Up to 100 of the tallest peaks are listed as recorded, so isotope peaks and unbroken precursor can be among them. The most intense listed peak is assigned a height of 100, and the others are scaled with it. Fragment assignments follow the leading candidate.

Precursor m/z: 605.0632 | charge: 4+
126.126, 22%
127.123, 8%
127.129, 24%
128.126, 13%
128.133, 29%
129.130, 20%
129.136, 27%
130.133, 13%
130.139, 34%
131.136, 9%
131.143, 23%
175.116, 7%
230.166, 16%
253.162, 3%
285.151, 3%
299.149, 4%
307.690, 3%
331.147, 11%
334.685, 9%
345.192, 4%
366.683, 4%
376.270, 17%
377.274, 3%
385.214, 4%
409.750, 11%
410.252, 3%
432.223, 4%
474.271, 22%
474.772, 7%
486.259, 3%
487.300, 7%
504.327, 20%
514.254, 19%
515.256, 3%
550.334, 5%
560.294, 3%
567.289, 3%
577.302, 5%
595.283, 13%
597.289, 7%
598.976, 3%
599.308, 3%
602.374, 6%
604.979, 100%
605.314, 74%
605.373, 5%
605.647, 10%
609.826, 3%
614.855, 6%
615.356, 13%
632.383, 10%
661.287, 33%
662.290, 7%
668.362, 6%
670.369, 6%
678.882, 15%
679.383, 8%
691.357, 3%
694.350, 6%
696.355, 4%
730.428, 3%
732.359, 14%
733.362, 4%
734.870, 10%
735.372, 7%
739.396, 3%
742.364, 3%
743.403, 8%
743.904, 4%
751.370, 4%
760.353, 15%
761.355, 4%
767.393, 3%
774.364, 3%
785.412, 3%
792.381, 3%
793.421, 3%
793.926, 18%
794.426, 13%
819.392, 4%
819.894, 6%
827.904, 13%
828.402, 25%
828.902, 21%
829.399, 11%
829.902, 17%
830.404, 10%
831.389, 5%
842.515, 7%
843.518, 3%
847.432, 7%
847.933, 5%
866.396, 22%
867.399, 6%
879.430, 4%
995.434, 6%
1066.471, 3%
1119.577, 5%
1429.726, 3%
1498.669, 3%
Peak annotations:
* 376.270 = y1 +K[TMT6plex]
* 504.327 = y2 +Q
* 632.383 = y3 +Q
* 842.515 = y5 +PL
* 550.334 = y7^2 +RT
* 614.855 = y8^2 +E
* 678.882 = y9^2 +Q
* 743.403 = y10^2 +E
* 793.926 = y11^2 +T
* 385.214 = b3 +IRD
* 514.254 = b4 +E
* 661.287 = b5 +M[Oxidation]
* 331.147 = b5^2
* 760.353 = b6 +V
* 831.389 = b7 +A
* 487.300 = y2-17
* 615.356 = y3-17
* 670.369 = y9-17^2
* 785.412 = y11-17^2
* 253.162 = b2-17
* 597.289 = b5-64
* 696.355 = b6-64
* 767.393 = b7-64
* 486.259 = a4
* 732.359 = a6
* 230.166 = intact tag
* 126.126 = reporter ion
* 127.123 = reporter ion
* 127.129 = reporter ion
* 128.126 = reporter ion
* 128.133 = reporter ion
* 129.130 = reporter ion
* 129.136 = reporter ion
* 130.133 = reporter ion
* 130.139 = reporter ion
* 131.136 = reporter ion
* 131.143 = reporter ion
* 377.274 = y1 iso1
* 515.256 = b4 iso1
* 662.290 = b5 iso1
* 679.383 = y9^2 iso1
* 733.362 = a6 iso1
* 743.904 = y10^2 iso1
* 761.355 = b6 iso1
* 794.426 = y11^2 iso1
* 843.518 = y5 iso1
Match: IRDEM[Oxidation]VATEQERTPLQQK[TMT6plex] (firm, 99%)
Modifications: oxidation on M5 and a TMT 6/10/11-plex tag on K18
Formula: C98[13C]4H174N29[15N]O35S
Bond coverage: 13 of 17
From protein: Sarcoplasmic/endoplasmic reticulum calcium ATPase 2 (Atp2a2, O55143)
Residues whose order the peaks leave open: I1-D3, R12-T13, P14-L15

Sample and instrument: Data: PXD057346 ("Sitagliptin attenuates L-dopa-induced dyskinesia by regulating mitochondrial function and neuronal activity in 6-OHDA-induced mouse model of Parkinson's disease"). Sample origin: Mus musculus. Sample conditions: run type: fraction series; material: striatum; mixed conditions: vehicle + L-dopa and sitagliptin + L-dopa; fraction: fraction 01. Digestion protease: trypsin. How were the spectra acquired? On Orbitrap Exploris 240, using HCD.